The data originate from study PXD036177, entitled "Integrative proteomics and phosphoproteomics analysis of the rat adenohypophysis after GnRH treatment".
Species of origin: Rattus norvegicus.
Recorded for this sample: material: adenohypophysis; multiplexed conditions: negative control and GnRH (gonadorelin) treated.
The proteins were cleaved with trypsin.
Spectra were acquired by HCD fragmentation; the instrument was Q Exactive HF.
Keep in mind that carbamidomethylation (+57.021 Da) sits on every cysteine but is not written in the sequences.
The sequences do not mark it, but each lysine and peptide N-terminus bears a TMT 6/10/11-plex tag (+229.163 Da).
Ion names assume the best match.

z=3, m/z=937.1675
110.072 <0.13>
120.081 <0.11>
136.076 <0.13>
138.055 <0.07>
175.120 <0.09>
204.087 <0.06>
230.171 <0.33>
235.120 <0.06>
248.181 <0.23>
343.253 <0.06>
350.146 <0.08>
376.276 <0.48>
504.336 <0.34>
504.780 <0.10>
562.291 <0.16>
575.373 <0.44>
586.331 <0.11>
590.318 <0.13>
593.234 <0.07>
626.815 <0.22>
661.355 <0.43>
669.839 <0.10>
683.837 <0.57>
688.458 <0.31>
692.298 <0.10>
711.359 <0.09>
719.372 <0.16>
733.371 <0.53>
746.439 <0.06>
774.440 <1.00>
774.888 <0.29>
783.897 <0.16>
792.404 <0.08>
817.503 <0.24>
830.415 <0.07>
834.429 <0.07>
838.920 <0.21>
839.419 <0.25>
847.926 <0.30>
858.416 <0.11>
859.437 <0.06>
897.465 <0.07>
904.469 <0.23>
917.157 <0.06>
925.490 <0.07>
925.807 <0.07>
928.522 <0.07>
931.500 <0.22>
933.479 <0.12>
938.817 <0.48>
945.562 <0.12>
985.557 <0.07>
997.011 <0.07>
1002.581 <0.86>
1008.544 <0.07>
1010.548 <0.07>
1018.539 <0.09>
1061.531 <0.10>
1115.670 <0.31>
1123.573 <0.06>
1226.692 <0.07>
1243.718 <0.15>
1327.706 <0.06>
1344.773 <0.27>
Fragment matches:
| m/z | ion |
|---|---|
| 110.072 | immonium H |
| 230.171 | cleaved tag |
| 235.120 | internal-PH |
| 350.146 | internal-PHD |
| 376.276 | y1 |
| 504.336 | y2 |
| 504.780 | b7^2+ |
| 562.291 | b8^2+ |
| 575.373 | y3 |
| 590.318 | b3 |
| 593.234 | internal-PHDEN |
| 626.815 | b9^2+ |
| 661.355 | b4 |
| 683.837 | b10^2+ |
| 688.458 | y4 |
| 692.298 | internal-PHDENV |
| 733.371 | b11^2+ |
| 774.440 | b5 |
| 774.888 | b12-18^2+ |
| 783.897 | b12^2+ |
| 817.503 | y5 |
| 838.920 | b13-18^2+ |
| 839.419 | b13-17^2+ |
| 847.926 | b13^2+ |
| 904.469 | b14^2+ |
| 931.500 | p-17^3+ |
| 945.562 | y6 |
| 985.557 | y7-17 |
| 997.011 | b16^2+ |
| 1002.581 | y7 |
| 1008.544 | b7 |
| 1018.539 | y16^2+ |
| 1061.531 | b17^2+ |
| 1115.670 | y8 |
| 1123.573 | b8 |
| 1226.692 | y9-17 |
| 1243.718 | y9 |
| 1344.773 | y10 |
Peptide candidates:
1) CSLALPHDENVTQLGQELAQK | 0.99
Modifications: only the fixed ones
Precursor error: -1.4 ppm
Protein: Zinc finger CCCH-type containing 7B (Zc3h7b, A0ABK0L6W0)
Residues: 152-172
Precursor neutral mass: 2808.481 Da
Stretches of unproven order: C1-L3, P6-H7